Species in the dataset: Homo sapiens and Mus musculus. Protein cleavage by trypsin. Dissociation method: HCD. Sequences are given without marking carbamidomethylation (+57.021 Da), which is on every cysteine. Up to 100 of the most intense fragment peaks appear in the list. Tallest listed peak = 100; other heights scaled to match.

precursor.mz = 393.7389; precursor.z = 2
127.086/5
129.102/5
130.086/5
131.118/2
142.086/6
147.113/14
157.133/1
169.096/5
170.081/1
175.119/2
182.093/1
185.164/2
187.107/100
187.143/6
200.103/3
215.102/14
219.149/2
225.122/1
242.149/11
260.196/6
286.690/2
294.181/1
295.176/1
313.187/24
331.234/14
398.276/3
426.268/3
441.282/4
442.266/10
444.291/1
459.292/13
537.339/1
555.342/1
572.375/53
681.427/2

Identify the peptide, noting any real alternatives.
{"DVIQAIK": "98%"}

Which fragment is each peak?
147.113 (y1) | 260.196 (y2) | 331.234 (y3) | 459.292 (y4) | 572.375 (y5) | 286.690 (y5++) | 215.102 (b2) | 129.102 (y1-H2O) | 130.086 (y1-NH3) | 441.282 (y4-H2O) | 442.266 (y4-NH3) | 187.107 (a2) | 200.103 (int QA) | 242.149 (int IQ) | 313.187 (int IQA) | 426.268 (int IQAI)

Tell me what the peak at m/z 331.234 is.
m/z: 331.234 | Ion: y3 | Description: the last 3 residues (AIK), charge 1+